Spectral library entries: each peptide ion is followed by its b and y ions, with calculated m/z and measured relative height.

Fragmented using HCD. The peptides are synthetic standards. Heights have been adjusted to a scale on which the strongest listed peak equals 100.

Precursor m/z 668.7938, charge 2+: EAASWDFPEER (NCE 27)
792.352 / 100 [y6]
530.257 / 96 [y4]
677.325 / 77 [y5]
978.432 / 51 [y7]
1065.464 / 48 [y8]
201.087 / 29 [b2]
1136.501 / 22 [y9]
272.124 / 16 [b3]
304.162 / 12 [y2]
359.156 / 9 [b4]
489.719 / 9 [y7++]
175.119 / 7 [y1]
660.262 / 6 [b6]
433.204 / 4 [y3]
533.235 / 3 [y8++]
568.754 / 3 [y9++]
545.235 / 2 [b5]
807.331 / 2 [b7]
339.166 / 1 [y5++]
1207.538 / 1 [y10]

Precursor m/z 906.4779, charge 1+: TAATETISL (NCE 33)
173.092 / 100 [b2]
244.129 / 84 [b3]
345.177 / 80 [b4]
575.267 / 54 [b6]
474.219 / 49 [b5]
219.134 / 35 [y2]
688.351 / 13 [b7]
332.218 / 9 [y3]
775.383 / 6 [b8]
132.102 / 4 [y1]
433.266 / 4 [y4]

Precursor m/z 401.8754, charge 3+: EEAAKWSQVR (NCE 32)
675.357 / 100 [y5]
489.278 / 69 [y4]
402.246 / 46 [y3]
175.119 / 25 [y1]
274.187 / 18 [y2]
473.267 / 11 [y8++]
437.748 / 10 [y7++]
803.452 / 9 [y6]
259.092 / 3 [b2]
874.489 / 2 [y7]
338.182 / 1 [y5++]
537.788 / 1 [y9++]
245.143 / 1 [y4++]
137.597 / 1 [y2++]

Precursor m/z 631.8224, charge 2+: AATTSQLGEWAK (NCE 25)
590.293 / 100 [y5]
918.468 / 99 [y8]
560.785 / 73 [y10++]
147.113 / 67 [y1]
703.377 / 67 [y6]
1019.516 / 65 [y9]
244.129 / 45 [b3]
831.436 / 45 [y7]
143.081 / 36 [b2]
1120.563 / 36 [y10]
218.150 / 32 [y2]
404.229 / 29 [y3]
533.272 / 16 [y4]
510.261 / 15 [y9++]
345.177 / 15 [b4]
560.267 / 14 [b6]

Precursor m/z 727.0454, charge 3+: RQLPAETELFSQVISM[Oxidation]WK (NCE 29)
925.474 / 100 [b8]
1038.558 / 83 [b9]
680.344 / 63 [y5]
567.260 / 51 [y4]
994.503 / 50 [y8]
519.783 / 42 [b9++]
779.412 / 39 [y6]
454.239 / 37 [y7++]
147.113 / 36 [y1]
1141.571 / 36 [y9]
695.383 / 30 [b6]
907.471 / 30 [y7]
750.396 / 27 [b13++]
593.317 / 23 [b10++]
636.833 / 23 [b11++]
463.241 / 23 [b8++]
333.192 / 22 [y2]
398.251 / 20 [b3]
480.228 / 19 [y3]
796.431 / 18 [b7]
1185.626 / 16 [b10]
1400.717 / 13 [b12]
1254.655 / 12 [y10]
627.831 / 12 [y10++]
700.862 / 11 [b12++]
398.719 / 10 [b7++]
566.341 / 9 [b5]
850.454 / 8 [b15++]
348.195 / 6 [b6++]

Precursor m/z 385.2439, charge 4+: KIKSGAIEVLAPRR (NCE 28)
420.756 / 100 [y7++]
356.235 / 37 [y6++]
477.298 / 23 [y8++]
584.844 / 23 [y11++]
306.701 / 13 [y5++]
470.624 / 9 [y13+++]
432.930 / 9 [y12+++]
250.159 / 6 [y4++]
318.535 / 5 [y8+++]
541.327 / 5 [y10++]
428.273 / 5 [y3]
512.817 / 4 [y9++]
175.119 / 4 [y1]
648.891 / 3 [y12++]
242.186 / 3 [b2]
214.640 / 3 [y3++]
499.310 / 2 [y4]
612.394 / 2 [y5]
414.253 / 1 [b8++]
463.787 / 1 [b9++]
349.732 / 1 [b7++]
370.281 / 1 [b3]
293.190 / 1 [b6++]
698.456 / 1 [b7]
514.335 / 1 [b5]
827.499 / 1 [b8]
390.231 / 1 [y11+++]
711.462 / 1 [y6]
682.425 / 1 [b13++]
237.826 / 1 [y6+++]
361.221 / 1 [y10+++]
280.840 / 1 [y7+++]
840.505 / 1 [y7]
257.671 / 1 [b5++]
403.252 / 1 [b12+++]
229.160 / 1 [b4++]
204.803 / 1 [y5+++]